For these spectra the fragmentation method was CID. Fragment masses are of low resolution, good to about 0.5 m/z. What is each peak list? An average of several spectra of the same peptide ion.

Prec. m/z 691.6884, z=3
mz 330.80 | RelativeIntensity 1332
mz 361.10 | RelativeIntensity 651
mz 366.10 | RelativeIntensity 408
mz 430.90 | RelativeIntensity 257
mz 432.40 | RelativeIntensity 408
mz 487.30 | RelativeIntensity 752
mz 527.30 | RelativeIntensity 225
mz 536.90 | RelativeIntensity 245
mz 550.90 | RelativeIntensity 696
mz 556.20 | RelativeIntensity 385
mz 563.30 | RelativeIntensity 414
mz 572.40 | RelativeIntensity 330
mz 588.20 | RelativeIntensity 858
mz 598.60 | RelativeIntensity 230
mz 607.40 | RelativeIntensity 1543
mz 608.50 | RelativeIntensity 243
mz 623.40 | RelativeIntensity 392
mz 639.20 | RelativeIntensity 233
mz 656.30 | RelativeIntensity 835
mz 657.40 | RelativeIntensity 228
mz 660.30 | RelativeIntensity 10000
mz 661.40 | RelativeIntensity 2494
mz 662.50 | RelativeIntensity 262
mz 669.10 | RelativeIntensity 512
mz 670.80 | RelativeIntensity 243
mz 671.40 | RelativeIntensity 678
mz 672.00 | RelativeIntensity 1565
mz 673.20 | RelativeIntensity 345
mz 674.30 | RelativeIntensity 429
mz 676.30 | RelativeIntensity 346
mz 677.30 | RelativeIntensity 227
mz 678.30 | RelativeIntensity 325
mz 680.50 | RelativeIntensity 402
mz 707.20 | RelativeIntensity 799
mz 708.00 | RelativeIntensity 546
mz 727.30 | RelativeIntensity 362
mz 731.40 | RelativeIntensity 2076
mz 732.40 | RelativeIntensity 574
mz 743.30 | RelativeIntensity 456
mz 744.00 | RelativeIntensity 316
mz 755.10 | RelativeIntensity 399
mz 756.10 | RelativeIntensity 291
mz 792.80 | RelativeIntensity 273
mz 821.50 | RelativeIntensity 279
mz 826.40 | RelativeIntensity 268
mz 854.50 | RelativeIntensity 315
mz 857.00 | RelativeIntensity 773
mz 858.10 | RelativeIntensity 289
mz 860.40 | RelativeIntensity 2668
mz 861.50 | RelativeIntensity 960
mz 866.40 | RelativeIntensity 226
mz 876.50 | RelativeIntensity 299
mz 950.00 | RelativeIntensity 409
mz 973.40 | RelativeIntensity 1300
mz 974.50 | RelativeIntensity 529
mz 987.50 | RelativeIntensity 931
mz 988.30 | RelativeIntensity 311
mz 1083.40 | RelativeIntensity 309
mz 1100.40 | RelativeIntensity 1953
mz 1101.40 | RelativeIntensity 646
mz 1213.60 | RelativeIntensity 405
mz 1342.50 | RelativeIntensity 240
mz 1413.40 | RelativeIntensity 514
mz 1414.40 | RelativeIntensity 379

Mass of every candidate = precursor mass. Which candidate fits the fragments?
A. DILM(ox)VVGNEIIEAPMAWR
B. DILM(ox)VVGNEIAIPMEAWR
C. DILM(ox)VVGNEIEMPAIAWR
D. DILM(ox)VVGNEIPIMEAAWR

Select A (DILM(ox)VVGNEIIEAPMAWR). Matched b and y ions by option: 23 for A, 13 for B, 13 for C and 14 for D.

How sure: 99%
Ion assignments: 330.80: y5++, 361.10: y2, 550.90: b10++, 563.30: y4, 588.20: b5, 607.40: b11++, 656.30: y11-H2O++, 660.30: y5, 661.40: y5 M+1, 672.00: b12++, 731.40: y6, 732.40: y6 M+1, 743.30: y13++, 792.80: y14++, 821.50: b15++, 857.00: b16++, 860.40: y7, 861.50: y7 M+1, 866.40: y15++, 950.00: b17++, 973.40: y8, 974.50: y8 M+1, 987.50: b9, 1100.40: b10, 1101.40: b10 M+1, 1213.60: b11, 1342.50: b12